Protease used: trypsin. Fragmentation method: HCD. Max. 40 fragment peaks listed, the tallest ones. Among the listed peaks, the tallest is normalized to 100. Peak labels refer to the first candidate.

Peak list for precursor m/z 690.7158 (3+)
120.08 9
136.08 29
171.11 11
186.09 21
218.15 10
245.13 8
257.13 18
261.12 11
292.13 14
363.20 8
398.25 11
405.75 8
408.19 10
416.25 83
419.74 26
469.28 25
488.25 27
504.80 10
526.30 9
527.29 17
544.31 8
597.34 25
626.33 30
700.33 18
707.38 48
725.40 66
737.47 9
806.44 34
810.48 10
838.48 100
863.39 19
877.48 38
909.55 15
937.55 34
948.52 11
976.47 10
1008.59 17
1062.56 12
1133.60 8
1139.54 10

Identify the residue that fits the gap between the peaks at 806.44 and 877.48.
The observed gap, 71.04, agrees with the residue mass of alanine (A), 71.04.

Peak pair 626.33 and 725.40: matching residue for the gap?
It works out to 99.07, which fits valine (V) (residue mass 99.07).

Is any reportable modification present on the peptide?
No.

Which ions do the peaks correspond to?
218.15 → y2
416.25 → y4
544.31 → y5
707.38 → y6
806.44 → y7
877.48 → y8
948.52 → y9
1062.56 → y10
1133.60 → y11
626.33 → b6
725.40 → b7
363.20 → b7^2+
838.48 → b8
419.74 → b8^2+
937.55 → b9
469.28 → b9^2+
1008.59 → b10
504.80 → b10^2+
597.34 → b12^2+
398.25 → y4-H2O
526.30 → y5-H2O
527.29 → y5-NH3
810.48 → a8
909.55 → a9
171.11 → VA internal
186.09 → AN internal
257.13 → ANA internal
292.13 → YQ internal
488.25 → VYQP internal
136.08 → Imm-Y

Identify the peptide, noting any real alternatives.
SGRPLDVLVANAAVYQPTAK
Confidence in the match: near certain